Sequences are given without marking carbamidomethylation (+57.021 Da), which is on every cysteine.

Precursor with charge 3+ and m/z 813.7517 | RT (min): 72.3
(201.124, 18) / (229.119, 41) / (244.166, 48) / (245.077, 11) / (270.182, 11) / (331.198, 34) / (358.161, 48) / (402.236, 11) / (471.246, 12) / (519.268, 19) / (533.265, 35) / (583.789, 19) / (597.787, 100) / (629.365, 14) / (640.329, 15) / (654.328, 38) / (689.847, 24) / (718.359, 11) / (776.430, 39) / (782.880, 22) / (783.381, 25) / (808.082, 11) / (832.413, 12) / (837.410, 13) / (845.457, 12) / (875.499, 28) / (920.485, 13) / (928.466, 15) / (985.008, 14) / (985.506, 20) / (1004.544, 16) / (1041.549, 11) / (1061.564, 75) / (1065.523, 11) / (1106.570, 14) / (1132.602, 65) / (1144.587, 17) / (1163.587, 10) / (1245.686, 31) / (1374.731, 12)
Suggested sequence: LDELEKEAHELAGEVFNLASPK (0.99)
Mods: none
Monoisotopic mass: 2438.2329 Da
Error: +0.1 ppm
Intensity explained: 88%
Cleavages seen: 17 of 21
Organism: Photorhabdus laumondii
Measured neutral mass: 2438.233 Da
Assigned peaks:
(201.124, 18) [a2] / (229.119, 41) [b2] / (244.166, 48) [y2] / (245.077, 11) [int DE] / (270.182, 11) [n/a] / (331.198, 34) [y3] / (358.161, 48) [b3] / (402.236, 11) [y4] / (471.246, 12) [b4] / (519.268, 19) [n/a] / (533.265, 35) [b9^2+] / (583.789, 19) [n/a] / (597.787, 100) [b10^2+] / (629.365, 14) [y6] / (640.329, 15) [n/a] / (654.328, 38) [b11^2+] / (689.847, 24) [b12^2+] / (718.359, 11) [b13^2+] / (776.430, 39) [y7] / (782.880, 22) [b14^2+] / (783.381, 25) [b14^2+ iso1] / (808.082, 11) [precursor-NH3^3+] / (832.413, 12) [b15^2+] / (837.410, 13) [n/a] / (845.457, 12) [n/a] / (875.499, 28) [y8] / (920.485, 13) [y17^2+] / (928.466, 15) [b8] / (985.008, 14) [y18^2+] / (985.506, 20) [y18^2+ iso1] / (1004.544, 16) [y9] / (1041.549, 11) [y19^2+] / (1061.564, 75) [y10] / (1065.523, 11) [b9] / (1106.570, 14) [n/a] / (1132.602, 65) [y11] / (1144.587, 17) [n/a] / (1163.587, 10) [y21^2+] / (1245.686, 31) [y12] / (1374.731, 12) [y13]

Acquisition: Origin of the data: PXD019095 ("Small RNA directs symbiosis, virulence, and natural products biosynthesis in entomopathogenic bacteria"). The material is from Photorhabdus laumondii. Digestion of the proteins employed trypsin. Spectra were acquired on Q Exactive.